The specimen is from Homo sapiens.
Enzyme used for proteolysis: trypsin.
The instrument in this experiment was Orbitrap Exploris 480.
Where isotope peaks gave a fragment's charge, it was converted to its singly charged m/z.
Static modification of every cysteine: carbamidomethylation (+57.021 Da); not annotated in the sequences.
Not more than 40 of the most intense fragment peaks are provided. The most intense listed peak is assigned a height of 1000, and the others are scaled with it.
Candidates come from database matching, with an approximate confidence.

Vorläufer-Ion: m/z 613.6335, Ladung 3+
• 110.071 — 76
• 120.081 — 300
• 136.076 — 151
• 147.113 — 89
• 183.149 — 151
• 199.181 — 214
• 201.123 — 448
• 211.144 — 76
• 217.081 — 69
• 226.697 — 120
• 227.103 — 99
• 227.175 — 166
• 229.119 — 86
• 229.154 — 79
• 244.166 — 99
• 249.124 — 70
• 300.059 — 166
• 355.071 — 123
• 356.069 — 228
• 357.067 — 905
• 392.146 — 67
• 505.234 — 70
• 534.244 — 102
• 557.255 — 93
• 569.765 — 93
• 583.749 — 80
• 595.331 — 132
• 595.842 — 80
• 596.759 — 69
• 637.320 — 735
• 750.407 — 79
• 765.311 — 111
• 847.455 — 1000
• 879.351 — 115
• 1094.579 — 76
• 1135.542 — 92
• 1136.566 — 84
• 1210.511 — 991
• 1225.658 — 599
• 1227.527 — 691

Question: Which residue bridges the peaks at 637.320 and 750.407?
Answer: The observed gap, 113.087, agrees with the residue mass of leucine or isoleucine (L/I), 113.084.

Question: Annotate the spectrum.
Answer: 847.455 (y7); 637.320 (y5); 120.081 (immonium F); 136.076 (immonium Y); 879.351 (b7); 765.311 (b6); 147.113 (y1); 750.407 (y6); 505.234 (b4); 249.124 (a2); 392.146 (b3)

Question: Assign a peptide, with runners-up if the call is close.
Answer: FEDLMENLPLPEYTK
Match confidence: 99%

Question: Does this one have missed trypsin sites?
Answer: No missed cleavages.

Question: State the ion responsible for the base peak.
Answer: Ion y7 is the peak at m/z 847.455: the last 7 residues (PLPEYTK), charge 1+.

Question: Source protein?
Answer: Lysine-specific demethylase 3B (KDM3B, Q7LBC6), residues 1502 to 1516.

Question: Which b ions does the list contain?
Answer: b3, b4, b6 and b7.